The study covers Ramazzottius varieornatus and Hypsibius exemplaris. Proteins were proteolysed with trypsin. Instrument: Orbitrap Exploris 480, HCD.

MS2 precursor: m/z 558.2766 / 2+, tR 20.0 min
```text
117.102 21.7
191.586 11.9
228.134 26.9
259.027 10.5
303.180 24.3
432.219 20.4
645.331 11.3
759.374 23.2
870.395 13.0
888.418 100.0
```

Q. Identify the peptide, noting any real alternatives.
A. VQENNVEGAR (99%)

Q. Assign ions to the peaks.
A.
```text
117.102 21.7 [?]
191.586 11.9 [?]
228.134 26.9 [b2]
259.027 10.5 [?]
303.180 24.3 [y3]
432.219 20.4 [y4]
645.331 11.3 [y6]
759.374 23.2 [y7]
870.395 13.0 [b8]
888.418 100.0 [y8]
```

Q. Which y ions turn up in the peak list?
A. y3, y4, y6, y7 and y8.